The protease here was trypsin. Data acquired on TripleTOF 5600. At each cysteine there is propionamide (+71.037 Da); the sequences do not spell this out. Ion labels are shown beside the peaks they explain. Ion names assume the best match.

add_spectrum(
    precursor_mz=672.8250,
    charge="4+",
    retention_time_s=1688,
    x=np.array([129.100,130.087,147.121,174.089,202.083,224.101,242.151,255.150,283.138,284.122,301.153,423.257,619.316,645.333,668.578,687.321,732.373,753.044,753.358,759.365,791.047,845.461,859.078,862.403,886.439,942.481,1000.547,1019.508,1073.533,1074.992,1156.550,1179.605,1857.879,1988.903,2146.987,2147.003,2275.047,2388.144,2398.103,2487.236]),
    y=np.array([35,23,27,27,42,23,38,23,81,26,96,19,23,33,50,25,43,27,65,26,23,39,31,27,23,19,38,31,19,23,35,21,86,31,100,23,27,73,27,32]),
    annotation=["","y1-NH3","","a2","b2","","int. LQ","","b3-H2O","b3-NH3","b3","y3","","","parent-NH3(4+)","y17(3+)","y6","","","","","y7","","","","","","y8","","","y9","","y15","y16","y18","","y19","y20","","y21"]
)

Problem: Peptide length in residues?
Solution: It has 23 residues.

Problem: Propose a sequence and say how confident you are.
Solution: NSVLQSAMSDEEKIHCLGHDYLK
Certainty: 99%

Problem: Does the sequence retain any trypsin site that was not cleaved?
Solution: 1, located after K13.

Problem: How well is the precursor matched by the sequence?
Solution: Computed m/z 672.8244, giving +1.0 ppm error.

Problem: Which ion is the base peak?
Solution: The peak at m/z 2146.987 belongs to y18, i.e. the last 18 residues (SAMSDEEKIHCLGHDYLK), charge 1+.

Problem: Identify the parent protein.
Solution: AMP deaminase (ampd1, A0A8C4IA17), residues 708 to 730.